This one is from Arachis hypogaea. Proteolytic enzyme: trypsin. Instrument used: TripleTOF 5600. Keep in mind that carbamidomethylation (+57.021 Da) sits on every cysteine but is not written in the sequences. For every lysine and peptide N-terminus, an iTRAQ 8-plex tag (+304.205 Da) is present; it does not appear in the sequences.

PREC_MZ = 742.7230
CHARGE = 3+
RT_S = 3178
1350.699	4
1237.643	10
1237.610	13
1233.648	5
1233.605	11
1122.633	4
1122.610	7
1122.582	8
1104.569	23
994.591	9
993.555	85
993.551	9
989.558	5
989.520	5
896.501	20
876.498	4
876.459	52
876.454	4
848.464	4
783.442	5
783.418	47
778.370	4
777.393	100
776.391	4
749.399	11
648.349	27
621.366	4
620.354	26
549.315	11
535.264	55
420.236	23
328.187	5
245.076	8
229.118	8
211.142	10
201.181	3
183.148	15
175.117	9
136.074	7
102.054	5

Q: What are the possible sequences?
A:
- DDIEVLDEPLYANFLR (prob. 99%)

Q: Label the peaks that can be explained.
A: 102.054 is imm(E) | 136.074 is imm(Y) | 175.117 is y1 | 183.148 is PL-CO internal | 211.142 is PL internal | 229.118 is DI internal | 245.076 is DE internal | 328.187 is VLD internal | 420.236 is b1 | 535.264 is b2 | 549.315 is y4 | 620.354 is y5 | 648.349 is b3 | 749.399 is a4 | 777.393 is b4 | 783.418 is y6 | 848.464 is a5 | 876.459 is b5 | 896.501 is y7 | 989.558 is b6 | 993.551 is y8 | 1104.569 is b7 | 1122.582 is y9 | 1233.605 is b8 | 1237.610 is y10 | 1350.699 is y11

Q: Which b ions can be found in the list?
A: b1, b2, b3, b4, b5, b6, b7 and b8.

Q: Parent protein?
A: FAM86 N-terminal domain-containing protein (Ahy_A06g027425, A0A445CNL7), residues 454 to 469; it is shared, with other genes numbering 1.

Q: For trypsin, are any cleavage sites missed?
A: No missed cleavages.

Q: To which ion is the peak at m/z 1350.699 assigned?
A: m/z 1350.699 is assigned as y11, that is, the last 11 residues (LDEPLYANFLR), charge 1+.